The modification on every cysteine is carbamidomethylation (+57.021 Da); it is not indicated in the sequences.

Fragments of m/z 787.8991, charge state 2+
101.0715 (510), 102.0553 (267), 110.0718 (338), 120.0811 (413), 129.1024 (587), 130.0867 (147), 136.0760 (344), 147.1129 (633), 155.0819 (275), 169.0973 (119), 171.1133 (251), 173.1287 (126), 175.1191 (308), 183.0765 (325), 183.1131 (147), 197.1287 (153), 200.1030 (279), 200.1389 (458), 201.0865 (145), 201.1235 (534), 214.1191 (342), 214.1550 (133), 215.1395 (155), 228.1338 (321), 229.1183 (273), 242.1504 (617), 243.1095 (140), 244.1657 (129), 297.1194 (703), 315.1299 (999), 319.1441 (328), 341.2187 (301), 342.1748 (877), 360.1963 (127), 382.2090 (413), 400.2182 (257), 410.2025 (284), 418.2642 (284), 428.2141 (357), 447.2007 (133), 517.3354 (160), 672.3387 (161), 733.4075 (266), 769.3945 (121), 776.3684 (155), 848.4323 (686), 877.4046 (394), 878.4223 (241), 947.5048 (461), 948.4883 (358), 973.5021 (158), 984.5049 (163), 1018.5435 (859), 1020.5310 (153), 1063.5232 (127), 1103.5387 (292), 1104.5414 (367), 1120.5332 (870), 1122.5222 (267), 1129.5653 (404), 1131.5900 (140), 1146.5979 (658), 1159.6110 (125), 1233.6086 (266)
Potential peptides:
#1 EANIQAVDSEVGLTK as its M+1 isotope (80%)
#2 EANIQ[Deamidated]AVDSEVGLTK (10%)
The 1 Da shift has two readings: isotope or deamidation.
Taxon: Homo sapiens
Precursor neutral mass: 1573.784 Da (M+1 peak)
Explained peaks, taking the likeliest candidate: y1 (147.1129), y4 (418.2642), y5 (517.3354), y7 (733.4075), y8 (848.4323), y9 (947.5048), y10 (1018.5435), y11 (1146.5979), b2 (201.0865), b3 (315.1299), b4 (428.2141), y1-H2O (129.1024), y1-NH3 (130.0867), y11-NH3 (1129.5653), b2-H2O (183.0765), b3-H2O (297.1194), b4-H2O (410.2025), a1 (102.0553), a4 (400.2182), immonium Q (101.0715)

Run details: This sample is of Homo sapiens origin. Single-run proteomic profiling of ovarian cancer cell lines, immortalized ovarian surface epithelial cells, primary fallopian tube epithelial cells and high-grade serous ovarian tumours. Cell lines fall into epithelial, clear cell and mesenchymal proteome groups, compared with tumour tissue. Sample conditions: material: cell line; strain: OVISE. Proteolysis: trypsin. How were the ions fragmented? By HCD.